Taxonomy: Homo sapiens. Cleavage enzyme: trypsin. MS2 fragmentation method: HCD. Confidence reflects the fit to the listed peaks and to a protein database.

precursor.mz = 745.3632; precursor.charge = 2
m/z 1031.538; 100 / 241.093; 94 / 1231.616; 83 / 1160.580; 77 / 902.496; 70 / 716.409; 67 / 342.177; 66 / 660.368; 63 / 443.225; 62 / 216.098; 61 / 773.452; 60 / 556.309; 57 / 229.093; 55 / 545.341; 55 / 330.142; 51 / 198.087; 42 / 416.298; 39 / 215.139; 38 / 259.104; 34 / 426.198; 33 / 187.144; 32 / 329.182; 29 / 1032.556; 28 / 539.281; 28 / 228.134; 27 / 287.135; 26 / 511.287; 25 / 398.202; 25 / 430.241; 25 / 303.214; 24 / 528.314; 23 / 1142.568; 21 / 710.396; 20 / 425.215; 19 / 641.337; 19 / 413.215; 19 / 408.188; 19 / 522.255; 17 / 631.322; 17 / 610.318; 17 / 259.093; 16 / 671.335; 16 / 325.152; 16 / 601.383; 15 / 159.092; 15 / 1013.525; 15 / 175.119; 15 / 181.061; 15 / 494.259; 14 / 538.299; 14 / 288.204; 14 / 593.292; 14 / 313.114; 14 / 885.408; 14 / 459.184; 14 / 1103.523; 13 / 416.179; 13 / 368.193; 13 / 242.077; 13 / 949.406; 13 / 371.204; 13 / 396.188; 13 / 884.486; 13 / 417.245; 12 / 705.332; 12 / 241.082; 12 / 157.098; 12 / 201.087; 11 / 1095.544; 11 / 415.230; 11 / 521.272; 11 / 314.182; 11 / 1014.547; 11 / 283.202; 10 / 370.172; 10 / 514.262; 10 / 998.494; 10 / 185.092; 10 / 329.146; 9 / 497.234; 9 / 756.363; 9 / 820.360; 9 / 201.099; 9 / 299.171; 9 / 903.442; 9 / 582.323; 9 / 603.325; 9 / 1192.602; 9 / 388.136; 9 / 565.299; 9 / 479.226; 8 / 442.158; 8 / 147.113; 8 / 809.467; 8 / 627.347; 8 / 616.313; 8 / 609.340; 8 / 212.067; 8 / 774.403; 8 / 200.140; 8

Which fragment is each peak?
- y1 +K, 147.113
- y2 +R, 303.214
- y3 +I, 416.298
- y4 +E, 545.341
- y5 +D, 660.368
- y6 +I, 773.452
- y7 +E, 902.496
- y8 +E, 1031.538
- y9 +E, 1160.580
- y10 +A, 1231.616
- y10²⁺, 616.313
- b2 +(carb)-SQ, 259.104
- b3 +A, 330.142
- b4 +E, 459.184
- y4-NH3, 528.314
- y7-H2O, 884.486
- y8-H2O, 1013.525
- y9-H2O, 1142.568
- y11-H2O²⁺, 671.335
- b2-H2O, 241.093
- b2-NH3, 242.077
- b3-NH3, 313.114
- b4-NH3, 442.158
- int QAE, 329.146
- int EEE, 388.136
- int DEIR, 514.262

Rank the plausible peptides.
(carb)-SQAEEEIDEIRK
Match confidence: 99%
Could also be: nothing close